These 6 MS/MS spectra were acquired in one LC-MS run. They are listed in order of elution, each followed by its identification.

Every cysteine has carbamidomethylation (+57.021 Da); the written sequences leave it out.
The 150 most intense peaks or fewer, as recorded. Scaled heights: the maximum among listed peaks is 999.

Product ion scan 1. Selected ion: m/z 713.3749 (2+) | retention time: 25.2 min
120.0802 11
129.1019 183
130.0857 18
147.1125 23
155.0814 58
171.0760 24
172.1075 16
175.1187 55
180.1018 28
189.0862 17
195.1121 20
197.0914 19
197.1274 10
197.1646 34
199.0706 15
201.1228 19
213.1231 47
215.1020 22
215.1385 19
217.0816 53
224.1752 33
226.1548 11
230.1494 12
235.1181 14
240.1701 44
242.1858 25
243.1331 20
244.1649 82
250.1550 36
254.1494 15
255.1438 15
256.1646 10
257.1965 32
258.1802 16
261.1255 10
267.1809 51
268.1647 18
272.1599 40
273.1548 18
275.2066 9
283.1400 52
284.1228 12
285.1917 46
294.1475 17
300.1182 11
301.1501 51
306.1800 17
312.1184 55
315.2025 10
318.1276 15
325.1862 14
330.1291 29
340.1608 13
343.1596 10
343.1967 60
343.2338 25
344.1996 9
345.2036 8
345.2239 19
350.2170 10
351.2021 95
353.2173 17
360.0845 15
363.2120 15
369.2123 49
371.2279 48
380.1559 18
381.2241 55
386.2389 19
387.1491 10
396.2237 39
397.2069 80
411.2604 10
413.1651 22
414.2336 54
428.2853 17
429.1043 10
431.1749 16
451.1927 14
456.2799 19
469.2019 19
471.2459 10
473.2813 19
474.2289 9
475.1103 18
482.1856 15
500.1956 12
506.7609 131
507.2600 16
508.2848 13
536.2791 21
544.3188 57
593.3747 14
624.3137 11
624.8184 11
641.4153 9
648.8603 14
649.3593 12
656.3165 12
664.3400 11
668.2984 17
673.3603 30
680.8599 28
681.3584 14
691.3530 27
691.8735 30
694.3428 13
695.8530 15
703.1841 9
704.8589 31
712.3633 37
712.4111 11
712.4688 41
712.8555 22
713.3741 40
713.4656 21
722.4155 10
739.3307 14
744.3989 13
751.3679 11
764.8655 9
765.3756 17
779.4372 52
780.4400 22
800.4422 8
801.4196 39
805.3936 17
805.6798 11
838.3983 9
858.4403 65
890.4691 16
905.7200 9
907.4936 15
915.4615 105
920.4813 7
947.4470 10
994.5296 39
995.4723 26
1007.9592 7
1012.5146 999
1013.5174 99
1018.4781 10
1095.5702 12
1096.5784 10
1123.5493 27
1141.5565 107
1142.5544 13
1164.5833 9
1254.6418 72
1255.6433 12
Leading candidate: (carb)-KLEPGGGAEAQAVR
Match probability: 0.99
Alternative assignments: none close
Molecular formula: C59H100N20O21; Species: Homo sapiens; Order taken from the database: A12-V13
Ions assigned: y1 +R = 175.1187, y3 +AV = 345.2239, y4 +Q = 473.2813, y5 +A = 544.3188, y6 +E = 673.3603, y7 +A = 744.3989, y8 +G = 801.4196, y9 +G = 858.4403, y10 +G = 915.4615, y11 +P = 1012.5146, y11^2+ = 506.7609, y12 +E = 1141.5565, y13 +L = 1254.6418, b1 +(carb)-K = 172.1075, b2 +L = 285.1917, b3 +E = 414.2336, y12-H2O = 1123.5493, b2-H2O = 267.1809, b2-NH3 = 268.1647, b3-H2O = 396.2237, b3-NH3 = 397.2069, b7-H2O = 664.3400, a2 = 257.1965, a3 = 386.2389, prec-NH3^2+ = 704.8589, prec^2+ = 713.3741, PG internal = 155.0814, LE-CO internal = 215.1385, LE internal = 243.1331, EPG internal = 284.1228, PGGGA internal = 340.1608, PGGGAE internal = 469.2019, y11^2+ M+1 = 507.2600, y11 M+1 = 1013.5174, y12 M+1 = 1142.5544, y13 M+1 = 1255.6433

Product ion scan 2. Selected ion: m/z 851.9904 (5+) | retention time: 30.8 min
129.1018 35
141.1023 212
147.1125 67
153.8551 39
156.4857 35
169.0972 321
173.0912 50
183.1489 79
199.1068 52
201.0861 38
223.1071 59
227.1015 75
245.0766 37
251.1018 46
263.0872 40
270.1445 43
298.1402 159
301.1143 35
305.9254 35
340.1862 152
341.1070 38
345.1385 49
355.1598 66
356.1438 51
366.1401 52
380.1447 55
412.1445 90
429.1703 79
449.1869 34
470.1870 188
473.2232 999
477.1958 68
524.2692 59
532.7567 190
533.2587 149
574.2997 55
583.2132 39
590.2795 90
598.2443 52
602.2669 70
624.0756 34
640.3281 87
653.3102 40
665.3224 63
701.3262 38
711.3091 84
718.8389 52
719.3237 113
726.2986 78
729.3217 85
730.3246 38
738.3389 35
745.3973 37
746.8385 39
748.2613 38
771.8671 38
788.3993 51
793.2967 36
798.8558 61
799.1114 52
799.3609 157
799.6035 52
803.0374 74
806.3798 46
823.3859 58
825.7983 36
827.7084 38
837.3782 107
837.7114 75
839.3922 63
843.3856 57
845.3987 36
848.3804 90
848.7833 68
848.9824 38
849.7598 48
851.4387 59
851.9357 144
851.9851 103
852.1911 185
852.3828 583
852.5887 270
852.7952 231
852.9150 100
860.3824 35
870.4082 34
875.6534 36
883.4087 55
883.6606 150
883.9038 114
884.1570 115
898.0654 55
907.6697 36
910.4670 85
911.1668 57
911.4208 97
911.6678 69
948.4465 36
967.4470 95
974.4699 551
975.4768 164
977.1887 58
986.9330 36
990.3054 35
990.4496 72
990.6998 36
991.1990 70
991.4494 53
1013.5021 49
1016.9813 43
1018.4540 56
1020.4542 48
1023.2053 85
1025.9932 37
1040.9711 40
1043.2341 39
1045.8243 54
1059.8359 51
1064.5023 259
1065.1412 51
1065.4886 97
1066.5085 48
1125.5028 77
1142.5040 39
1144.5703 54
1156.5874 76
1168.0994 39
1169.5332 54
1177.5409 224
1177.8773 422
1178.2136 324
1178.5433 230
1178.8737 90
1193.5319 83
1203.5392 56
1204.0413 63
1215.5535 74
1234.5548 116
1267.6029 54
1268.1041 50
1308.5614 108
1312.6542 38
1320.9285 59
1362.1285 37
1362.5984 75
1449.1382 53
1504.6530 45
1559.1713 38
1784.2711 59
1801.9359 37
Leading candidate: PAEGDGAQPEETPRDGDKPEETQGKAEKDEPGAWEETFK
Match probability: 0.90
Alternative assignments: none close
Molecular formula: C180H271N49O71; Species: Homo sapiens; Order taken from the database: P1-A2, G6-A7, P9-D17, P19-E21, T22-Q23, G24-E27, G32-A33, E36-F38
Ions assigned: y1 +K = 147.1125, y4 +ETF = 524.2692, y5 +E = 653.3102, y6 +W = 839.3922, y8 +GA = 967.4470, y9 +P = 1064.5023, y9^2+ = 532.7567, y10 +E = 1193.5319, y11 +D = 1308.5614, y12^2+ +K = 718.8389, y16^2+ = 911.4208, y18^2+ +TQ = 1025.9932, y21^2+ +PEE = 1203.5392, y22^2+ +K = 1267.6029, y22^3+ = 845.3987, y31^3+ = 1177.5409, b2 +PA = 169.0972, b3 +E = 298.1402, b4 +G = 355.1598, b5 +D = 470.1870, b7 +GA = 598.2443, b8 +Q = 726.2986, y1-H2O = 129.1018, y18-H2O^2+ = 1016.9813, a2 = 141.1023, a3 = 270.1445, prec-H2O^5+ = 848.3804, prec^5+ = 851.9851, GDGA internal = 301.1143, PEE internal = 356.1438, y9^2+ M+1 = 533.2587, prec^5+ M+1 = 852.1911, y31^3+ M+1 = 1177.8773, y31^3+ M+2 = 1178.2136, y31^3+ M+3 = 1178.5433, y21^2+ M+1 = 1204.0413, y22^2+ M+1 = 1268.1041

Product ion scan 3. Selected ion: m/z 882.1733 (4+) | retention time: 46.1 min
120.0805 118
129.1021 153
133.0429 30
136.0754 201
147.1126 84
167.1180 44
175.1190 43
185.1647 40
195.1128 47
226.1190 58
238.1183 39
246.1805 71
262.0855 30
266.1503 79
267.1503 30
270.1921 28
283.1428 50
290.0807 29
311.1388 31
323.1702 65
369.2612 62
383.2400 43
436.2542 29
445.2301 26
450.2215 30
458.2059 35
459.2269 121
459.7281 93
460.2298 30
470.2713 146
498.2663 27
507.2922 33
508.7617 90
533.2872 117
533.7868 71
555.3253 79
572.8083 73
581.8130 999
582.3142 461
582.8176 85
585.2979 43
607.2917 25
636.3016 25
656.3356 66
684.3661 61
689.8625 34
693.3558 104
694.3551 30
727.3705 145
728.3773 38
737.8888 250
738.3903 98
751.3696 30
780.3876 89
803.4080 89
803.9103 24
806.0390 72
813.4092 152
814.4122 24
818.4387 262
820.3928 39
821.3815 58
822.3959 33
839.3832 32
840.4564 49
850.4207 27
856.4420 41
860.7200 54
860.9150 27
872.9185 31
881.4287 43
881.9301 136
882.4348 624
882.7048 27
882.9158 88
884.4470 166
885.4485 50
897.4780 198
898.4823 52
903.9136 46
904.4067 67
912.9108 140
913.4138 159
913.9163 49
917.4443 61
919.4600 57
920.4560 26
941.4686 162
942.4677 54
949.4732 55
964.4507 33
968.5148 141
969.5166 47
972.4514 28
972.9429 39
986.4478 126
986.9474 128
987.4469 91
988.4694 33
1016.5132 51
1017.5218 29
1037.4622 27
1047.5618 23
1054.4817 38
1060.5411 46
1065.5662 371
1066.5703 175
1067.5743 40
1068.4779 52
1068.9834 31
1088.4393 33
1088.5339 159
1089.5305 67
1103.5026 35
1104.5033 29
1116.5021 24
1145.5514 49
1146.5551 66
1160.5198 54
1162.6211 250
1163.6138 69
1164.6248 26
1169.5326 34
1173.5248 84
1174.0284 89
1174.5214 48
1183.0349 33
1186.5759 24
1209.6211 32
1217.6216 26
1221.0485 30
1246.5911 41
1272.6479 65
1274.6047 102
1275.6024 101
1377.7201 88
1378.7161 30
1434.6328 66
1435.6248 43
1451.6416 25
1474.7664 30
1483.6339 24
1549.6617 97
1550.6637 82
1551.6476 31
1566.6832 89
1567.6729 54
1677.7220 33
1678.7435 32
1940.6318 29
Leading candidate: RLVGEEEAGFGECDKFFYAGTPPAGLAADSHVK
Match probability: 0.99
Alternative assignments: none close
Molecular formula: C157H233N41O50S; Species: Homo sapiens; Order taken from the database: R1-L2, G4-E5, Y18-A19, G20-T21
Ions assigned: y1 +K = 147.1126, y2 +V = 246.1805, y3 +H = 383.2400, y4 +S = 470.2713, y5 +D = 585.2979, y6 +A = 656.3356, y7 +A = 727.3705, y8 +L = 840.4564, y9 +G = 897.4780, y10 +A = 968.5148, y11 +P = 1065.5662, y11^2+ = 533.2872, y12 +P = 1162.6211, y12^2+ = 581.8130, y21^3+ = 751.3696, b2 +RL = 270.1921, b3 +V = 369.2612, b5 +GE = 555.3253, b6 +E = 684.3661, b7 +E = 813.4092, b8 +A = 884.4470, b9 +G = 941.4686, b10 +F = 1088.5339, b11 +G = 1145.5514, b12 +E = 1274.6047, b13 +C = 1434.6328, b14 +D = 1549.6617, b15^2+ +K = 839.3832, b16^2+ +F = 912.9108, b17^2+ +F = 986.4478, b19^2+ +YA = 1103.5026, y1-H2O = 129.1021, y11-H2O = 1047.5618, y12-H2O^2+ = 572.8083, b16-H2O^2+ = 903.9136, b16-NH3^2+ = 904.4067, b21-H2O^2+ = 1173.5248, a10 = 1060.5411, PP-CO internal = 167.1180, PP internal = 195.1128, PAG internal = 226.1190, EC-CO internal = 262.0855, PPA internal = 266.1503, FY-CO internal = 283.1428, EC internal = 290.0807, FY internal = 311.1388, PPAG internal = 323.1702, PPAGL internal = 436.2542, FFY internal = 458.2059, PPAGLA internal = 507.2922, immonium F = 120.0805, immonium C(cam) = 133.0429, immonium Y = 136.0754, y11^2+ M+1 = 533.7868, y12^2+ M+1 = 582.3142, y12^2+ M+2 = 582.8176, y7 M+1 = 728.3773, b7 M+1 = 814.4122, b8 M+1 = 885.4485, y9 M+1 = 898.4823, b16^2+ M+1 = 913.4138, b16^2+ M+2 = 913.9163, b9 M+1 = 942.4677, y10 M+1 = 969.5166, b17^2+ M+1 = 986.9474, b17^2+ M+2 = 987.4469, y11 M+1 = 1066.5703, y11 M+2 = 1067.5743, b10 M+1 = 1089.5305, b11 M+1 = 1146.5551, b21-H2O^2+ M+1 = 1174.0284, b21-H2O^2+ M+2 = 1174.5214, b12 M+1 = 1275.6024, b13 M+1 = 1435.6248, b14 M+1 = 1550.6637

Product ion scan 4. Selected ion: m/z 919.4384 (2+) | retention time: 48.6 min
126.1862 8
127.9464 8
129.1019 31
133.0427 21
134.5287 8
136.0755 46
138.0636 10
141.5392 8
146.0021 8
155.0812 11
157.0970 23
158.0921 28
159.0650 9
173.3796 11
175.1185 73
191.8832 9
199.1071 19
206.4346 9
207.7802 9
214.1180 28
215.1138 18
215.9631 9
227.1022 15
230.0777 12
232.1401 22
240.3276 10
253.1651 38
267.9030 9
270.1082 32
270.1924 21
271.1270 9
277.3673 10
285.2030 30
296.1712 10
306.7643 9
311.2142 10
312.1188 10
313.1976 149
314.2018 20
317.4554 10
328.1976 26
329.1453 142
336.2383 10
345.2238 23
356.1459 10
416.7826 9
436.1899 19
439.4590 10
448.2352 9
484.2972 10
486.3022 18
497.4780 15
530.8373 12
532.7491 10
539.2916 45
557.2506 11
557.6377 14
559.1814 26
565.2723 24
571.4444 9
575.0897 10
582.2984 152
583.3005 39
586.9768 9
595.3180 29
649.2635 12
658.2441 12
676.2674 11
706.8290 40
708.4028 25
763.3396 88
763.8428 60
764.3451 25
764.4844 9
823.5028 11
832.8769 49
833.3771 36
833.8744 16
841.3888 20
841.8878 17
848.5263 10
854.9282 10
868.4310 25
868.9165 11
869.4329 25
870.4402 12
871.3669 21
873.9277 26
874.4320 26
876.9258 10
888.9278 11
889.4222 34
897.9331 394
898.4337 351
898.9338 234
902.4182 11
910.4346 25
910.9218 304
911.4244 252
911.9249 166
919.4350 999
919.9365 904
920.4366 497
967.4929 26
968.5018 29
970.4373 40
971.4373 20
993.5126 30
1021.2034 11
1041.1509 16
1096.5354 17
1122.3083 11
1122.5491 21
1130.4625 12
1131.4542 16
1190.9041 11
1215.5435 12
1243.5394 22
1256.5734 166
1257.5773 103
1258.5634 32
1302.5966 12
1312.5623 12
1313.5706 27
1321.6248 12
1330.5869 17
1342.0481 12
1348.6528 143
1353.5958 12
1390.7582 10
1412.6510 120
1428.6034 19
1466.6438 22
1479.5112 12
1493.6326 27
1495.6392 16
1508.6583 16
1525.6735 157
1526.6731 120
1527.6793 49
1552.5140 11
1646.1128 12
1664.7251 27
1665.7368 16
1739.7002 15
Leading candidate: (carb)-LRPGDCEVCISYLGR
Match probability: 0.99
Alternative assignments: none close
Molecular formula: C76H124N24O25S2; Species: Homo sapiens; Order taken from the database: P3-D5
Ions assigned: y1 +R = 175.1185, y2 +G = 232.1401, y3 +L = 345.2238, y5 +SY = 595.3180, y6 +I = 708.4028, y7 +C = 868.4310, y8 +V = 967.4929, y9 +E = 1096.5354, y10 +C = 1256.5734, y13 +PGD = 1525.6735, y13^2+ = 763.3396, y14^2+ +R = 841.3888, b1 +(carb)-L = 157.0970, b2 +R = 313.1976, b5 +PGD = 582.2984, b7 +CE = 871.3669, b7^2+ = 436.1899, b8 +V = 970.4373, b9 +C = 1130.4625, b10 +I = 1243.5394, b11 +S = 1330.5869, b12 +Y = 1493.6326, y1-NH3 = 158.0921, y2-NH3 = 215.1138, y3-NH3 = 328.1976, y11-H2O = 1353.5958, y13-NH3 = 1508.6583, y14-NH3^2+ = 832.8769, b2-NH3 = 296.1712, b5-NH3 = 565.2723, b11-H2O = 1312.5623, b11-NH3 = 1313.5706, a1 = 129.1019, a2 = 285.2030, a11 = 1302.5966, prec-H2O^2+ = 910.4346, prec-NH3^2+ = 910.9218, prec^2+ = 919.4350, PG internal = 155.0812, PGD internal = 270.1082, PGDCE internal = 559.1814, PGDCEV internal = 658.2441, immonium C(cam) = 133.0427, immonium Y = 136.0755, b2 M+1 = 314.2018, b5 M+1 = 583.3005, y13^2+ M+1 = 763.8428, y13^2+ M+2 = 764.3451, y14-NH3^2+ M+1 = 833.3771, y14-NH3^2+ M+2 = 833.8744, y14^2+ M+1 = 841.8878, y7 M+1 = 869.4329, y7 M+2 = 870.4402, prec-NH3^2+ M+1 = 911.4244, prec-NH3^2+ M+2 = 911.9249, prec^2+ M+1 = 919.9365, prec^2+ M+2 = 920.4366, y8 M+1 = 968.5018, b8 M+1 = 971.4373, y10 M+1 = 1257.5773, y13 M+1 = 1526.6731, y13 M+2 = 1527.6793

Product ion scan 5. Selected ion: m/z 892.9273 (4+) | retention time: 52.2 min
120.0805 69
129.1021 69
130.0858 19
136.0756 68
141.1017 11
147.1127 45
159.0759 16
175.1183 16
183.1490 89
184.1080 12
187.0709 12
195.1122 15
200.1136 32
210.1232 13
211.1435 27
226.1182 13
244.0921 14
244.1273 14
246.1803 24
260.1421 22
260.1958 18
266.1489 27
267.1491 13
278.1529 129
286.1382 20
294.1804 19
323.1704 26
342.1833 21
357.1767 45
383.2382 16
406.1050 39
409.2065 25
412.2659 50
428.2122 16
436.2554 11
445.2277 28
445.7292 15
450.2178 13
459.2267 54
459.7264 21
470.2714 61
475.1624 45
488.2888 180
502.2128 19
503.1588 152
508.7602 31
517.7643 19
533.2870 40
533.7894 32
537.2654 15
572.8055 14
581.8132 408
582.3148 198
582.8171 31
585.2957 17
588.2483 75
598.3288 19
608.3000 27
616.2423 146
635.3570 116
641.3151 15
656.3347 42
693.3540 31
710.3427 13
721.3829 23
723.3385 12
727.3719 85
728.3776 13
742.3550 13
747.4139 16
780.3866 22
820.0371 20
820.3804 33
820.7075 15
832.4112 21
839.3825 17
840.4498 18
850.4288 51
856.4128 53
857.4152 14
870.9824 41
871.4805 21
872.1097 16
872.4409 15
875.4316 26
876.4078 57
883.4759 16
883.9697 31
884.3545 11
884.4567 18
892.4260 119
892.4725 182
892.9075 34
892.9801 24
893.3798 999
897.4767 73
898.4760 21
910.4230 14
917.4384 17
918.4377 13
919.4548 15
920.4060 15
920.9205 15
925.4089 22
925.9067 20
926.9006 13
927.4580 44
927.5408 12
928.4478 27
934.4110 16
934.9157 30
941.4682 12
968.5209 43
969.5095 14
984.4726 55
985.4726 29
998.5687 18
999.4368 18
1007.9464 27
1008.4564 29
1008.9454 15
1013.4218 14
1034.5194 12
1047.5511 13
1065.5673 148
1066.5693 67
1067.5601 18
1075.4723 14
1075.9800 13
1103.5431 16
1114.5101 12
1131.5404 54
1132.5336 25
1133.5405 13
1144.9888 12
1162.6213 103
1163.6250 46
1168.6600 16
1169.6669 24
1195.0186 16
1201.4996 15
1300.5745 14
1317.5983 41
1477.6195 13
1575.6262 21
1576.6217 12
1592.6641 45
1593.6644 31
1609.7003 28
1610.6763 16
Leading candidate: (carb)-RLVGEEEAGFGECDKFFYAGTPPAGLAADSHVK
Match probability: 0.99
Alternative assignments: none close
Molecular formula: C158H234N42O51S; Species: Homo sapiens; Order taken from the database: L2-V3, G4-E5, G11-E12, C13-D14, K15-F16, Y18-T21, L26-A27
Ions assigned: y1 +K = 147.1127, y2 +V = 246.1803, y3 +H = 383.2382, y4 +S = 470.2714, y5 +D = 585.2957, y6 +A = 656.3347, y8 +LA = 840.4498, y9 +G = 897.4767, y10 +A = 968.5209, y11 +P = 1065.5673, y11^2+ = 533.2870, y12 +P = 1162.6213, y12^2+ = 581.8132, b1 +(carb)-R = 200.1136, b3 +LV = 412.2659, b5 +GE = 598.3288, b6 +E = 727.3719, b7 +E = 856.4128, b8 +A = 927.4580, b9 +G = 984.4726, b10 +F = 1131.5404, b12 +GE = 1317.5983, b14 +CD = 1592.6641, b16^2+ +KF = 934.4110, b17^2+ +F = 1007.9464, y1-H2O = 129.1021, y1-NH3 = 130.0858, y11-H2O = 1047.5511, y12-H2O^2+ = 572.8055, b6-NH3 = 710.3427, b7-NH3 = 839.3825, b10-NH3 = 1114.5101, b12-NH3 = 1300.5745, b14-NH3 = 1575.6262, b16-H2O^2+ = 925.4089, b17-NH3^2+ = 999.4368, b20-NH3^2+ = 1144.9888, b21-H2O^2+ = 1195.0186, a10 = 1103.5431, GT internal = 159.0759, GE internal = 187.0709, PP internal = 195.1122, PAG internal = 226.1182, DK internal = 244.1273, PPA internal = 266.1489, VGE internal = 286.1382, PPAG internal = 323.1704, PPAGL internal = 436.2554, immonium F = 120.0805, immonium Y = 136.0756, y11^2+ M+1 = 533.7894, y12^2+ M+1 = 582.3148, y12^2+ M+2 = 582.8171, b6 M+1 = 728.3776, b7 M+1 = 857.4152, y9 M+1 = 898.4760, b16-H2O^2+ M+1 = 925.9067, b16^2+ M+1 = 934.9157, b9 M+1 = 985.4726, b17^2+ M+1 = 1008.4564, y11 M+1 = 1066.5693, y12 M+1 = 1163.6250, b14-NH3 M+1 = 1576.6217, b14 M+1 = 1593.6644

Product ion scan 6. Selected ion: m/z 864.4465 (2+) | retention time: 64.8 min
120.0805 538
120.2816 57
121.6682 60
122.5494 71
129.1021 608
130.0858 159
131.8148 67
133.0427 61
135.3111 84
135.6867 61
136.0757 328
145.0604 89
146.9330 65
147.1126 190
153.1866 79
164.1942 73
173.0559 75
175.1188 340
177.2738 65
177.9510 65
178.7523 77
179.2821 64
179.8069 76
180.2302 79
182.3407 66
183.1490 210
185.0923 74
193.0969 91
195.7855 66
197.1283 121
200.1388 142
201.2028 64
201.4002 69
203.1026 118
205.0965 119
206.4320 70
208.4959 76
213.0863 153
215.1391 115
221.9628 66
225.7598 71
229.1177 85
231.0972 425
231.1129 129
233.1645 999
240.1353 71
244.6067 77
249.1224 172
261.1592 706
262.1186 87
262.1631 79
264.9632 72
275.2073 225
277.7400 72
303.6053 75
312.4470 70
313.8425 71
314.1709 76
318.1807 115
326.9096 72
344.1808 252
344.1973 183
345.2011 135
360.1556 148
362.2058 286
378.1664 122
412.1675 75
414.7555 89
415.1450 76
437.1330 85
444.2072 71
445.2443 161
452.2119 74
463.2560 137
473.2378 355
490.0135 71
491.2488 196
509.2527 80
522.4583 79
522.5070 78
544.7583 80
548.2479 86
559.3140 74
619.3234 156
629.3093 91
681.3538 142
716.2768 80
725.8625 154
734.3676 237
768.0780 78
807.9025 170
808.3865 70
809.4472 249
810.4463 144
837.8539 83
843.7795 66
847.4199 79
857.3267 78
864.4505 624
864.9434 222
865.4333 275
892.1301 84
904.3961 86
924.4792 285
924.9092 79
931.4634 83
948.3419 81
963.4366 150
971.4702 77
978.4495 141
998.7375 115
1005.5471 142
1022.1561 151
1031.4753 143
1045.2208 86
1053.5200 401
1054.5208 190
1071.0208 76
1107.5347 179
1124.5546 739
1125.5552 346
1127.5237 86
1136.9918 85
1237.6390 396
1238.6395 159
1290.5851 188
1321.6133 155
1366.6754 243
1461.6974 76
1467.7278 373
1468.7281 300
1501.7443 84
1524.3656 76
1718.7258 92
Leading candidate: LFTELAEDKENYKK
Match probability: 0.99
Alternative assignments: none close
Molecular formula: C78H122N18O26; Species: Homo sapiens; Order taken from the database: E10-Y12
Ions assigned: y1 +K = 147.1126, y2 +K = 275.2073, y5 +ENY = 681.3538, y6 +K = 809.4472, y7 +D = 924.4792, y8 +E = 1053.5200, y9 +A = 1124.5546, y10 +L = 1237.6390, y10^2+ = 619.3234, y11 +E = 1366.6754, y12 +T = 1467.7278, y12^2+ = 734.3676, y13^2+ +F = 807.9025, b2 +LF = 261.1592, b3 +T = 362.2058, b4 +E = 491.2488, y1-H2O = 129.1021, y1-NH3 = 130.0858, y9-NH3 = 1107.5347, b3-H2O = 344.1973, b4-H2O = 473.2378, a2 = 233.1645, a4 = 463.2560, TE-CO internal = 203.1026, TE-H2O internal = 213.0863, TE internal = 231.0972, FT-H2O internal = 231.1129, FT internal = 249.1224, ELA internal = 314.1709, TEL internal = 344.1808, FTE-H2O internal = 360.1556, FTE internal = 378.1664, AEDK internal = 444.2072, immonium F = 120.0805, immonium Y = 136.0757, b2 M+1 = 262.1631, y6 M+1 = 810.4463, y8 M+1 = 1054.5208, y9 M+1 = 1125.5552, y10 M+1 = 1238.6395, y12 M+1 = 1468.7281

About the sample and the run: The sample was prepared from Homo sapiens. Sample conditions: clinical group: histologically normal; time: fetal; material: testis; extract: basic reversed-phase peptide fractionation; method: basic reversed-phase fractionation, LTQ Orbitrap Elite; fraction: 06. Fragmentation = HCD.